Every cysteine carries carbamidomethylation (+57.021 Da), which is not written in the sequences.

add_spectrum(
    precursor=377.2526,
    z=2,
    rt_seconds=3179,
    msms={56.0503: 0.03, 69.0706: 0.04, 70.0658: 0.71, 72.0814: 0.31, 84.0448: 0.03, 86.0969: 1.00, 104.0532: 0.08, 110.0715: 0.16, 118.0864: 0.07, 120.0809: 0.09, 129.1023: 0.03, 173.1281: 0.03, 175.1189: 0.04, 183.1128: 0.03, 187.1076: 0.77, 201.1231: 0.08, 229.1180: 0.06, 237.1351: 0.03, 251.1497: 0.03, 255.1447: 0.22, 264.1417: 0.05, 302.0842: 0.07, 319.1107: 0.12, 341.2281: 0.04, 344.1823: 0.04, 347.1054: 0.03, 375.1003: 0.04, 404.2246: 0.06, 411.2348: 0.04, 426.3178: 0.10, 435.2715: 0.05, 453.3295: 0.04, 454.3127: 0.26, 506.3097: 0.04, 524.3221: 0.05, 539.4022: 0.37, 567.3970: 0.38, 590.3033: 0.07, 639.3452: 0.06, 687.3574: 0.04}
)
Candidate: RLAILPA (prob. 70%)
Observed mass: 752.491 Da
Peak labels:
  70.0658 immonium P
  86.0969 immonium L/I
  187.1076 y2
  341.2281 b3
  426.3178 a4
  454.3127 b4
  539.4022 a5
  567.3970 b5

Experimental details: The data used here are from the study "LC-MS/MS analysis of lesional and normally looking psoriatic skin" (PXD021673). The sample analysed here came from Homo sapiens. Punch biopsies homogenised in liquid nitrogen, SDC lysis with TCEP/chloroacetamide, trypsin digestion, SDB-RPS StageTip cleanup; nano-LC on C18 column (55 min gradient), Q Exactive Plus DDA with HCD, label-free MaxQuant quantification. Sample details: material: healthy skin; clinical group: healthy volunteer. Cleavage enzyme: trypsin. For these spectra the fragmentation method was HCD.